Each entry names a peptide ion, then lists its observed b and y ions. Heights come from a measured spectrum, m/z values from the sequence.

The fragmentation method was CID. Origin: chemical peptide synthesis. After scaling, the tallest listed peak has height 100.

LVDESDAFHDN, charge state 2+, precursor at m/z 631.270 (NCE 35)
[213.160,17%] [b2]
[328.187,9%] [b3]
[359.643,2%] [y6++]
[385.147,20%] [y3]
[403.159,6%] [y7++]
[457.229,13%] [b4]
[467.680,6%] [y8++]
[507.730,9%] [b9++]
[525.194,15%] [y9++]
[532.215,26%] [y4]
[544.261,15%] [b5]
[565.243,46%] [b10++]
[574.728,20%] [y10++]
[603.252,59%] [y5]
[659.288,7%] [b6]
[718.279,28%] [y6]
[730.325,13%] [b7]
[805.311,31%] [y7]
[877.394,13%] [b8]
[934.354,11%] [y8]
[1014.453,11%] [b9]
[1049.381,100%] [y9]
[1129.480,11%] [b10]
[1148.449,4%] [y10]

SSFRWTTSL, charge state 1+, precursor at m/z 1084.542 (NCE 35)
[320.182,5%] [y3]
[478.241,100%] [b4]
[607.309,8%] [y5]
[664.320,16%] [b5]
[763.410,25%] [y6]
[765.368,12%] [b6]
[866.416,19%] [b7]
[910.478,16%] [y7]
[953.448,92%] [b8]
[997.510,16%] [y8]

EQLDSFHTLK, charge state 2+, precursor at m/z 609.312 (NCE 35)
[361.245,33%] [y3]
[480.761,33%] [y8++]
[498.303,33%] [y4]
[536.259,17%] [b9++]
[645.372,17%] [y5]
[732.404,67%] [y6]
[847.431,83%] [y7]
[960.515,100%] [y8]

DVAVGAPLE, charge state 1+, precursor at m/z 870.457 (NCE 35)
[261.145,2%] [y2]
[286.140,1%] [b3]
[358.197,73%] [y3]
[385.208,2%] [b4]
[429.234,9%] [y4]
[442.230,2%] [b5]
[486.256,25%] [y5]
[513.267,100%] [b6]
[585.324,38%] [y6]
[610.320,8%] [b7]
[656.361,23%] [y7]
[723.404,54%] [b8]
[755.430,4%] [y8]